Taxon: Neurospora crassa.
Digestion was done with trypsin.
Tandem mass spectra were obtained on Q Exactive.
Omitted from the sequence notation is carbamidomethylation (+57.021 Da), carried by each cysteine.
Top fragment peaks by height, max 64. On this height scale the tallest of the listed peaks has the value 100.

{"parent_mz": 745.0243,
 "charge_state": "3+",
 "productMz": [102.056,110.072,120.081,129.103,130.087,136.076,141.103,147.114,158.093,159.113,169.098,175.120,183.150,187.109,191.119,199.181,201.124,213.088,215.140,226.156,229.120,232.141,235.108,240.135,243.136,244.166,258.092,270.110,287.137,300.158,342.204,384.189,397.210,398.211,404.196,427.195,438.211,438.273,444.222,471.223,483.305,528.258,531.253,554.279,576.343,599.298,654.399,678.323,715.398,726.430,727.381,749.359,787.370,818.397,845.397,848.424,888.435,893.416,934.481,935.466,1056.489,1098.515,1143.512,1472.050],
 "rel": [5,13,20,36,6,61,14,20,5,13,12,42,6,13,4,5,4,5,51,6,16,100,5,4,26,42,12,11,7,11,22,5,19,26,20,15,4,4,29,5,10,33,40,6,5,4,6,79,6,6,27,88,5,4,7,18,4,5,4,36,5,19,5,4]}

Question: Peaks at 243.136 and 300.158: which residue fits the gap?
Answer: The gap comes to 57.022. The residue that fits is glycine (G), residue mass 57.021.

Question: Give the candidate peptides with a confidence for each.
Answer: LEGPDGHKDSVYSVAFSPDGR
Confidence: very strong

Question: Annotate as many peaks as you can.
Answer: y(2) at 232.141, y(7) at 749.359, y(6) at 678.323, imm. Y at 136.076, a(2) at 215.140, y(1) at 175.120, y(5) at 531.253, y(9) at 935.466, y(4) at 444.222, b(2) at 243.136, imm. F at 120.081, y(10) at 1098.515, b(4) at 397.210, y(8) at 848.424, y(4)-NH3 at 427.195, imm. H at 110.072, int(SV) at 187.109, int(SV-CO) at 159.113, int(SV-H2O) at 169.098, b(3) at 300.158, int(GPD) at 270.110, y(1)-NH3 at 158.093, int(PD) at 213.088, imm. E at 102.056, int(FS) at 235.108, int(DGHK) at 438.211, y(11)++ at 599.298

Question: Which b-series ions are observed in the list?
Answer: b2, b3 and b4.

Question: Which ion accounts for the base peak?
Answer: The peak at m/z 232.141 is assigned to y(2), which represents the last 2 residues (GR), charge 1+.

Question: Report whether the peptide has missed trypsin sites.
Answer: Count: 1. Location: after K8.